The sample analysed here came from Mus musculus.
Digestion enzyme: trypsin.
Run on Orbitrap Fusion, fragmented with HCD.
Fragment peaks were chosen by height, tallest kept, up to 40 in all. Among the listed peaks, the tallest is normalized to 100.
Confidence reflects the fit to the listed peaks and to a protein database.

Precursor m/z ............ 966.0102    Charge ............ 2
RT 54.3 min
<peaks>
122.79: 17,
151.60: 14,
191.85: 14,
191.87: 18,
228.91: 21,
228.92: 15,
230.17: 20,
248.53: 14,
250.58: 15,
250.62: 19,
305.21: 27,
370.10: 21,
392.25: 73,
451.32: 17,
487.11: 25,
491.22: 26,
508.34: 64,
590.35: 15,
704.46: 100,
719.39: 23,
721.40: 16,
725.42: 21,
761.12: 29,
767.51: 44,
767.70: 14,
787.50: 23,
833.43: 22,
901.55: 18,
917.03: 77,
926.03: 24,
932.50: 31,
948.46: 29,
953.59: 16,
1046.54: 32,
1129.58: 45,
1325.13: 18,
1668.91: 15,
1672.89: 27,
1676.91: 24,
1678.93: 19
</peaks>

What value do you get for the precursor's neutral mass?
1930.006 Da, where the mass equals 2 times (m/z − 1.00728).

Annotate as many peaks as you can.
704.46 is y4; 917.03 is precursor-98^2; 392.25 is b1; 508.34 is y2; 1129.58 is b8-98; 1046.54 is b7; 932.50 is b6; 305.21 is tag ion; 719.39 is b4; 787.50 is y5-98; 833.43 is b5; 901.55 is y6-98; 451.32 is y1; 721.40 is y11-98^2; 590.35 is b3

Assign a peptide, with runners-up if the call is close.
(+304.21)-SPTENVNT(+79.97)PVGK(+304.21), probability 99%

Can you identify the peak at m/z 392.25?
At m/z 392.25: b1, corresponding to the first residue (S), charge 1+.

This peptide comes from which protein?
MAP kinase-activating death domain protein (Madd, Q80U28), residues 1058 to 1069.

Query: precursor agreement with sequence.
The mass error is 0.0 ppm, as the calculated m/z is 966.0102.

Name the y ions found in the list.
y1, y2 and y4.